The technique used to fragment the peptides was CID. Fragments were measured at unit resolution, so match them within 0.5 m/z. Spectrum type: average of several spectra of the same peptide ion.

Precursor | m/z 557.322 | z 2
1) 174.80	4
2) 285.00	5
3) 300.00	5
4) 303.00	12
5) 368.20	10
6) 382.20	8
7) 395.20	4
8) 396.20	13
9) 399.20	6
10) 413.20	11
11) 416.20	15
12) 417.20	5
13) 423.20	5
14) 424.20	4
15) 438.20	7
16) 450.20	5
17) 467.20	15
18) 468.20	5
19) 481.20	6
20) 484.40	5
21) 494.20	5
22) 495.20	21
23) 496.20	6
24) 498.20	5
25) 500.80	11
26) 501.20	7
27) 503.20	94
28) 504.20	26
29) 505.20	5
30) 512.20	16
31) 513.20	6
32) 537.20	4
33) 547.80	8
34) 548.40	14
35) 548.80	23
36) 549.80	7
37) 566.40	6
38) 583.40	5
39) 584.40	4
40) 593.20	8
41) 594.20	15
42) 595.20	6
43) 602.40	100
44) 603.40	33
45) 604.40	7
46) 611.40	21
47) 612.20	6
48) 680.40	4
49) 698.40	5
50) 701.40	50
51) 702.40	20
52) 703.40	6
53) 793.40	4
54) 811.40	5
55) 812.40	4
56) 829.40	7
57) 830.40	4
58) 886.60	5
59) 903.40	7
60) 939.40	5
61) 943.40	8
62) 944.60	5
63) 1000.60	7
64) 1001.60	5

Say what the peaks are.
303.00 [y2 +QR]; 416.20 [y3 +L]; 503.20 [y4 +S]; 602.40 [y5 +V]; 701.40 [y6 +V]; 829.40 [y7 +Q]; 943.40 [y9 +GG]; 1000.60 [y10 +G]; 500.80 [y10²⁺]; 285.00 [b4]; 413.20 [b5 +Q]; 512.20 [b6 +V]; 611.40 [b7 +V]; 698.40 [b8 +S]; 939.40 [b10 +LQ]; 399.20 [y3-NH3]; 395.20 [b5-H2O]; 396.20 [b5-NH3]; 494.20 [b6-H2O]; 495.20 [b6-NH3]; 593.20 [b7-H2O]; 594.20 [b7-NH3]; 680.40 [b8-H2O]; 793.40 [b9-H2O]; 548.40 [precursor-H2O²⁺]; 417.20 [y3 13C]; 496.20 [b6-NH3 13C]; 504.20 [y4 13C]; 513.20 [b6 13C]; 595.20 [b7-NH3 13C]; 603.40 [y5 13C]; 702.40 [y6 13C]; 830.40 [y7 13C]; 944.60 [y9 13C]; 1001.60 [y10 13C]

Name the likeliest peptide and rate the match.
IGGGQVVSLQR (firm, 99%)

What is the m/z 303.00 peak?
The ion at m/z 303.00 is y2, corresponding to the last 2 residues (QR), charge 1+.

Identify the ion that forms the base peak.
The identity of the m/z 602.40 peak is y5: the last 5 residues (VSLQR), charge 1+.

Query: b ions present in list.
b4, b5, b6, b7, b8 and b10.